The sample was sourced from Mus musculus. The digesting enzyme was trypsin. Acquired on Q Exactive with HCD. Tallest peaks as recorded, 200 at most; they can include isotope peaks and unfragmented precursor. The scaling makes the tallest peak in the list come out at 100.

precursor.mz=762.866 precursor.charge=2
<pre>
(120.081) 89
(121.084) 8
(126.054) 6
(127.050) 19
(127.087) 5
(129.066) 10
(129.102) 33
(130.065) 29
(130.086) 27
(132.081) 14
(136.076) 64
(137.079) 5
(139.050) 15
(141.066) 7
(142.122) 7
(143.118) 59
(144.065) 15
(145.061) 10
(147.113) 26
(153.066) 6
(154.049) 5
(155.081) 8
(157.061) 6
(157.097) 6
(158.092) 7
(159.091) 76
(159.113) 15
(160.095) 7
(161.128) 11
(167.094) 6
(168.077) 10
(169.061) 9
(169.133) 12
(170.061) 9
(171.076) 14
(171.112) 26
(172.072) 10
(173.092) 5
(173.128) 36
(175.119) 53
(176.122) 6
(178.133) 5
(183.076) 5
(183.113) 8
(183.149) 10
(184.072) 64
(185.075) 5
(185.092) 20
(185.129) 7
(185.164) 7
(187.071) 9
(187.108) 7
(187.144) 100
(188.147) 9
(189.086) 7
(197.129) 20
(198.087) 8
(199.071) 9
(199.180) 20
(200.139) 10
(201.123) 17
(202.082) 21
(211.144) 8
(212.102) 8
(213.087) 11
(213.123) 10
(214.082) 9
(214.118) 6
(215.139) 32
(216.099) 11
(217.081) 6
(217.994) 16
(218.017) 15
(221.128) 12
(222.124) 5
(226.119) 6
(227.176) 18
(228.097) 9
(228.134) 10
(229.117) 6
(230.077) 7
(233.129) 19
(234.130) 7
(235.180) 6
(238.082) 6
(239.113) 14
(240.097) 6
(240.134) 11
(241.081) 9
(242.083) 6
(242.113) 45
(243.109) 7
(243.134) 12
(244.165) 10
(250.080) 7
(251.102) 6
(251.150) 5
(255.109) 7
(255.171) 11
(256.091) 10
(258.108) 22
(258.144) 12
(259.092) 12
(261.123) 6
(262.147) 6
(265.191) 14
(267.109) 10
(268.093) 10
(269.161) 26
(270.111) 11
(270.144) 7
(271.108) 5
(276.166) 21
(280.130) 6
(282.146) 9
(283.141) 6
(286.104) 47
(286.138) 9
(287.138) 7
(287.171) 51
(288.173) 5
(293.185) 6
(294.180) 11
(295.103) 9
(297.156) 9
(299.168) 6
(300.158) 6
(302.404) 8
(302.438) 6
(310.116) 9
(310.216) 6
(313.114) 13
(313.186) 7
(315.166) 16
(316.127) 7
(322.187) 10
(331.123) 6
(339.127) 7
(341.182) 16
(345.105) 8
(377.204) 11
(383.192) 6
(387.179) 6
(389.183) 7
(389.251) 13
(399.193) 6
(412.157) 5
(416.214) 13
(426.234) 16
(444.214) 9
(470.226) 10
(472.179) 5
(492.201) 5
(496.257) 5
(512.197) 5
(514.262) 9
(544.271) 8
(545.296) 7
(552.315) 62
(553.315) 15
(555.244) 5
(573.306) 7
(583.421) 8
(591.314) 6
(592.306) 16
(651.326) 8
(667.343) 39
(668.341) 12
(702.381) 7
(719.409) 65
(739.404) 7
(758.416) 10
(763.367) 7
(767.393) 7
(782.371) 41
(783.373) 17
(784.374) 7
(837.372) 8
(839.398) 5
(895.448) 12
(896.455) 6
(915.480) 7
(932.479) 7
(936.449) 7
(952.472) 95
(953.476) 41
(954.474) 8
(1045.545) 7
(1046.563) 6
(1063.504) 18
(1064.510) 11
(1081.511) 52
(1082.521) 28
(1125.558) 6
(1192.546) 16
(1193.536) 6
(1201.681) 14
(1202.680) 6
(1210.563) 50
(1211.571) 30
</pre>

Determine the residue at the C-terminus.
The residue is arginine (R).

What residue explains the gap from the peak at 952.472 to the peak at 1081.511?
The spacing of 129.039 matches glutamate (E), whose residue mass is 129.043.

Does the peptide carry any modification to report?
Negative.

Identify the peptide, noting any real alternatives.
GSGLEEGLDDYLTR, 99%

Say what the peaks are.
{"175.119": "y1", "276.166": "y2", "389.251": "y3", "552.315": "y4", "667.343": "y5", "782.371": "y6", "895.448": "y7", "952.472": "y8", "1081.511": "y9", "1210.563": "y10", "145.061": "b2", "202.082": "b3", "315.166": "b4", "444.214": "b5", "158.092": "y1-NH3", "1063.504": "y9-H2O", "1192.546": "y10-H2O", "127.050": "b2-H2O", "184.072": "b3-H2O", "297.156": "b4-H2O", "555.244": "b6-H2O", "287.171": "a4", "416.214": "a5", "240.134": "internal SGL-H2O", "258.144": "internal SGL", "282.146": "internal GLE-H2O", "286.138": "internal GLD", "300.158": "internal GLE", "136.076": "immonium Y", "137.079": "immonium Y isotope", "176.122": "y1 isotope", "185.075": "b3-H2O isotope", "288.173": "a4 isotope", "553.315": "y4 isotope", "668.341": "y5 isotope", "783.373": "y6 isotope", "784.374": "y6 2nd isotope", "896.455": "y7 isotope", "953.476": "y8 isotope", "954.474": "y8 2nd isotope", "1064.510": "y9-H2O isotope", "1082.521": "y9 isotope", "1211.571": "y10 isotope"}

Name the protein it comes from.
Centrosomal protein of 120 kDa (Cep120, Q7TSG1), residues 937 to 950.

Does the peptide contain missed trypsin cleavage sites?
Zero.

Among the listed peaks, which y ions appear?
y1, y2, y3, y4, y5, y6, y7, y8, y9 and y10.